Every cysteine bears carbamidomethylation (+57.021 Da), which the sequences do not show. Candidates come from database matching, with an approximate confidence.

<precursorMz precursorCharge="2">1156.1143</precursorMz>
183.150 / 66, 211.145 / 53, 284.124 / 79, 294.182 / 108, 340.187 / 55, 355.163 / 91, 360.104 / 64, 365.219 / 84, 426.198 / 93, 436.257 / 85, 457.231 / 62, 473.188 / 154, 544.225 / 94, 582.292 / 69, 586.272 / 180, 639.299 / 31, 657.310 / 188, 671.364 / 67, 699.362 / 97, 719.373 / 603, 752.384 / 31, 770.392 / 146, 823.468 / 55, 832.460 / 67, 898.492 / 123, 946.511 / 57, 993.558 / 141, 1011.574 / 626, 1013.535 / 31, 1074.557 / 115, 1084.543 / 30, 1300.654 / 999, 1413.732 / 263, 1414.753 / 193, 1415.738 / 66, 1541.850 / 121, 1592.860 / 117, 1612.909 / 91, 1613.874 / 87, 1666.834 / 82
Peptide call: LLDDELAKLPEGANLPGEAAFK (99%)
Mods: none; Formula: C104H167N25O34; Monoisotopic mass: 2310.2107 Da; Mass error: +1.4 ppm; Bond coverage: 13 of 21; Protein match: Alanine--tRNA ligase (alaS, A1AZL6); Protein positions: 369-390; Neutral mass: 2310.214 Da; Order not fixed by the main ion series: L1-D4, P10-E11, G12-A13, P16-E18, F21-K22
Peak assignments:
y_2	294.182
y_3	365.219
y_4	436.257
y_7	719.373
y_8	832.460
y_9	946.511
y_11	1074.557
y_13	1300.654
y_14	1413.732
y_15	1541.850
b_4	457.231
b_5	586.272
b_6	699.362
b_7	770.392
b_8	898.492
b_9	1011.574
b_15	1592.860
b_7-H2O	752.384
b_9-H2O	993.558
a_6	671.364
internal LP-CO	183.150
internal LP	211.145
internal PEG	284.124
internal LPE	340.187
internal PEGA	355.163
internal DDE	360.104
internal PGEAA	426.198
internal LDDE	473.188
internal PEGANL	582.292

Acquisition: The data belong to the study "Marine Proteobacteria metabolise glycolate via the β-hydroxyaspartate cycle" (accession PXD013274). The sample under study is from Paracoccus denitrificans PD1222. The sample: strain: PD1222; material: cells; time: mid-exponential phase; extract: SDS lysate, tryptic peptides (SP3). Peptides were generated by digestion with trypsin. Spectra were acquired on Q Exactive.